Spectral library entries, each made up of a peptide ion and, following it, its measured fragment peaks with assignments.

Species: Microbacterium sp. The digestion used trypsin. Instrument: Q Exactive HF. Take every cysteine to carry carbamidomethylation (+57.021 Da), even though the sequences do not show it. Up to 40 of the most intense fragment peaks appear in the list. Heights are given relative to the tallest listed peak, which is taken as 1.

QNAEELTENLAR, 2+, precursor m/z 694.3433
816.457:1.000 "y7"
703.373:0.958 "y6"
120.081:0.840
945.495:0.753 "y8"
1145.579:0.722 "y10"
297.120:0.610 "b3-17"
1074.546:0.604 "y9"
226.083:0.578 "b2-17"
175.119:0.495 "y1"
225.098:0.472 "b2-18"
602.324:0.429 "y5"
101.071:0.378 "a1"
243.109:0.374 "b2"
426.160:0.366 "b4-17"
201.087:0.366 "internal AE"
246.156:0.344 "y2"
269.124:0.336
473.283:0.248 "y4"
198.087:0.242
259.092:0.233 "internal EE"
296.135:0.229 "b3-18"
314.142:0.208 "b3"
252.098:0.131
215.138:0.127 "internal LT"
102.055:0.121 "imm E"
425.177:0.116 "b4-18"
197.104:0.107
330.128:0.106 "internal AEE"
996.419:0.099
181.060:0.096
359.240:0.093 "y3"
241.083:0.089 "internal EE-18"
555.205:0.086 "b5-17"
685.345:0.086 "precursor-18^2"
274.117:0.080
173.092:0.079 "internal AE-28"
129.103:0.075
1097.503:0.075
158.093:0.073 "y1-17"
381.140:0.073
Confidence: confident

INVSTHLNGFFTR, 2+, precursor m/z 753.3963
228.134:1.000 "b2"
110.072:0.770 "imm H"
129.102:0.366
991.507:0.358 "y8"
213.084:0.334
854.450:0.329 "y7"
1179.591:0.300 "y10"
120.081:0.285 "imm F"
741.366:0.220 "y6"
175.118:0.220 "y1"
Confidence: confident

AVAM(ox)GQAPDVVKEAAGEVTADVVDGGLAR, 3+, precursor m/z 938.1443
1073.558:1.000 "y11"
473.282:0.733 "y5"
901.470:0.542 "y9"
972.507:0.476 "y10"
242.149:0.458 "b3"
1358.689:0.424 "y14"
642.358:0.403
687.380:0.383 "y7"
1233.681:0.366
1172.629:0.362 "y12"
786.453:0.339 "y8"
588.311:0.315 "y6"
918.495:0.302
1580.828:0.300
1120.599:0.281
645.300:0.281 "b7"
982.569:0.270
755.441:0.260
1232.675:0.257
1031.587:0.243
1119.596:0.234
219.079:0.230 "internal AM(ox)"
1429.726:0.226 "y15"
1020.534:0.220
312.155:0.202 "internal PDV"
810.431:0.200
389.184:0.196 "b4"
1581.800:0.172
996.493:0.168
475.192:0.165
574.264:0.164 "b6"
631.348:0.162
404.160:0.160 "internal AM(ox)GQ"
1579.826:0.159
1500.773:0.156 "y16"
817.448:0.149
1055.528:0.141 "b11"
739.401:0.132
333.122:0.128 "internal M(ox)GQ"
585.333:0.126
Confidence: confident

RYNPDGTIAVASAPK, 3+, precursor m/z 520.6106
244.166:1.000 "y2"
129.102:0.831 "y1-18"
175.119:0.661
110.072:0.607
643.375:0.573 "y7"
136.076:0.557 "imm Y"
434.214:0.514 "b3"
173.092:0.485
159.076:0.410 "internal GT"
799.441:0.399
572.336:0.388 "y6"
786.353:0.378 "b7-18"
473.272:0.365 "y5"
140.038:0.352
804.360:0.344 "b7"
155.082:0.279
654.307:0.278
143.118:0.277 "internal AV-28"
141.066:0.270 "internal GT-18"
646.299:0.252 "b5"
226.155:0.248 "y2-18"
703.319:0.242 "b6"
242.148:0.230 "internal AVA"
201.087:0.154
171.113:0.145 "internal AV"
776.366:0.142 "a7"
235.119:0.138
402.234:0.112 "y4"
767.389:0.107
756.461:0.106 "y8"
961.547:0.099
147.113:0.098 "y1"
187.145:0.097
409.226:0.097
124.040:0.093
119.050:0.093
728.416:0.091
112.087:0.090 "imm R-17"
315.203:0.083 "y3"
169.133:0.078
Confidence: confident